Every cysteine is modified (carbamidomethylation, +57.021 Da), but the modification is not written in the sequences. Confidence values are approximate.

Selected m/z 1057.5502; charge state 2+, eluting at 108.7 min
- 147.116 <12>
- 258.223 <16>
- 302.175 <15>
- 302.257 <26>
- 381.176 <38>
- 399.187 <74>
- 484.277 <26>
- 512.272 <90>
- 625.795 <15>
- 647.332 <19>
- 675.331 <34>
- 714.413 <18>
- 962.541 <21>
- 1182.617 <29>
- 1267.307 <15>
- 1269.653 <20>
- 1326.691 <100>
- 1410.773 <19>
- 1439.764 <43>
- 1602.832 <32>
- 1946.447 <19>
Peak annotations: 714.413 [y_6], 962.541 [y_8], 1182.617 [y_10], 1269.653 [y_11], 1326.691 [y_12], 1439.764 [y_13], 1602.832 [y_14], 399.187 [b_4], 512.272 [b_5], 675.331 [b_6], 381.176 [b_4-H2O], 484.277 [a_5]
Best hit: (+26.02)-IDSGLYLGSGYFTAIQNLR (confidence 40%)
Observed mass: 2113.086 Da

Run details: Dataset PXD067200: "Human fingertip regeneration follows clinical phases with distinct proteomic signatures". The sample was taken from Homo sapiens. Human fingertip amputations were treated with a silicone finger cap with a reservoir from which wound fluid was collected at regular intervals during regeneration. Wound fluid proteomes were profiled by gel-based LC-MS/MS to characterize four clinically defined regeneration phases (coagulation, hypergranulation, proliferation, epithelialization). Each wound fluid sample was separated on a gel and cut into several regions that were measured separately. Experimental condition: material: wound fluid; clinical group: fingertip amputation wound; treatment: silicone finger cap. Proteins were subjected to digestion with trypsin. The peptides were measured on Q Exactive HF.